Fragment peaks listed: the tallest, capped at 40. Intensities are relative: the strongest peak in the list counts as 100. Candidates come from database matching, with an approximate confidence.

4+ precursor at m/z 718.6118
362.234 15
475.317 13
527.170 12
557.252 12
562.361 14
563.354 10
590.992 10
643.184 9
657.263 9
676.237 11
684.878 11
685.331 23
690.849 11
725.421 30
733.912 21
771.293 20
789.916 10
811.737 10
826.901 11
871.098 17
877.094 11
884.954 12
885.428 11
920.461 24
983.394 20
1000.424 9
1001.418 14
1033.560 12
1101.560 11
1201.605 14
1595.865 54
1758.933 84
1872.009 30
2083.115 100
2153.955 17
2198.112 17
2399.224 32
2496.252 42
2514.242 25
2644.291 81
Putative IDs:
* INMNSNDPNLYEVQKGDTLYSISKK 99%
Modifications: none
Elemental formula: C124H199N33O43S
Species: Flavobacterium johnsoniae
Neutral mass: 2870.418 Da
Order not shown by the fragments: I1-N2, M3-N4, S5-N6, P8-N9, V13-L19, S23-K25
Ion assignments: y3 (362.234) | y4 (475.317) | y5 (562.361) | y6 (725.421) | y13++ (733.912) | y14 (1595.865) | y15 (1758.933) | y16 (1872.009) | y18 (2083.115) | y19 (2198.112) | y21 (2399.224) | y23 (2644.291) | b9 (1000.424) | y14-NH3++ (789.916) | y18-NH3++ (1033.560) | y22-NH3 (2496.252) | b6-NH3 (657.263) | b9-NH3 (983.394)

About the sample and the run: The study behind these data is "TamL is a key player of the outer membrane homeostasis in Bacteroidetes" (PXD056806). Sampled organism(s): Flavobacterium johnsoniae. Sample details: medium: CYE medium. Peptides were produced with trypsin as the protease. Which instrument? timsTOF Pro.